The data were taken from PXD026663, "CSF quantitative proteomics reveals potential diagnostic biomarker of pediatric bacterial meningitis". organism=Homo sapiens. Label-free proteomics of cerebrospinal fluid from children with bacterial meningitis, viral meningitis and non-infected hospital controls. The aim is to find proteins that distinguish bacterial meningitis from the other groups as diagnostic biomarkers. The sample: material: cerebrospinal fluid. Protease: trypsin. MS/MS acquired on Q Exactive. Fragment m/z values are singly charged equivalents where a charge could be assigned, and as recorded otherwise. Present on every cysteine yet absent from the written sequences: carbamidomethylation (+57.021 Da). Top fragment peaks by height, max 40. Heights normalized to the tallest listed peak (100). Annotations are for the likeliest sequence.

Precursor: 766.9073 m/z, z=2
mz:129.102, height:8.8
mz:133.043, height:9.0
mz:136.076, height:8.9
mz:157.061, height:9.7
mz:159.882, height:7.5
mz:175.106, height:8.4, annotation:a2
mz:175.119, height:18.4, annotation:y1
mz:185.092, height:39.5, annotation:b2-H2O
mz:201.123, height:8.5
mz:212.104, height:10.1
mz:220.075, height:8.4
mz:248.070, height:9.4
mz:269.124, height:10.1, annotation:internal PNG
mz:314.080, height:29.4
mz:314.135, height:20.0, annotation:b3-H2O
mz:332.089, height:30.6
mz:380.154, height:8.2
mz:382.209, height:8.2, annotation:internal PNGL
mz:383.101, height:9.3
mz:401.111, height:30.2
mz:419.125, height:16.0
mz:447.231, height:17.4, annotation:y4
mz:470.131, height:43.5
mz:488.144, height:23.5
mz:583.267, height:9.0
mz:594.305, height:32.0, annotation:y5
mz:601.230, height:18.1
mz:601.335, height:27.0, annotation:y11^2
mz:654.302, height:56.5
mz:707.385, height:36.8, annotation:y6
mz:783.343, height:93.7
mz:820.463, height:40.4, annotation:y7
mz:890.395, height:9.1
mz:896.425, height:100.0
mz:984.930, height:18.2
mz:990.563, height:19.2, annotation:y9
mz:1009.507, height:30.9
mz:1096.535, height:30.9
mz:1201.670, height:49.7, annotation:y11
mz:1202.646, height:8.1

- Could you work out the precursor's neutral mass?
  1531.800 Da, obtained as 2 × (m/z − 1.00728).

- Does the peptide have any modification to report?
  None.

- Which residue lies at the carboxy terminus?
  It is arginine (R).

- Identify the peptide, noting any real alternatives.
  1. TTEPNGLLLFSQGR	almost certain, 99%

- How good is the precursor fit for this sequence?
  That is an error of +0.4 ppm, since the calculated m/z is 766.9070.